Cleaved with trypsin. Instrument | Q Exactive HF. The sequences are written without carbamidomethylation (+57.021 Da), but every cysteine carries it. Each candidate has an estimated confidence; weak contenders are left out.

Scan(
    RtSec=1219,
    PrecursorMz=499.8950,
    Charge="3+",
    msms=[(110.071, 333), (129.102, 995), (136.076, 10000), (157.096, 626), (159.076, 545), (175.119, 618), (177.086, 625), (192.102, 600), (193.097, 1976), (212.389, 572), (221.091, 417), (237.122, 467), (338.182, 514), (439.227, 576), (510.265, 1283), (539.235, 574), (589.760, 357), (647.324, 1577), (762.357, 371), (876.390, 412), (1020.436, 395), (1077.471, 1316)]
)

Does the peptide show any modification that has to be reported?
None to report.

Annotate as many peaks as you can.
175.119 is y1 +R, 338.182 is y2 +Y, 439.227 is y3 +T, 510.265 is y4 +A, 647.324 is y5 +H, 762.357 is y6 +D, 876.390 is y7 +N, 1020.436 is y9 +GS, 1077.471 is y10 +G, 539.235 is y10(2+), 589.760 is y11(2+) +T, 157.096 is b2 +VG, 129.102 is a2, 159.076 is TG internal, 193.097 is GY-28 internal, 221.091 is GY internal, 110.071 is immonium H, 136.076 is immonium Y

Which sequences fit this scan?
VGYTGGSNDHATYR
Reliability: confident

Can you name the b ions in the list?
b2.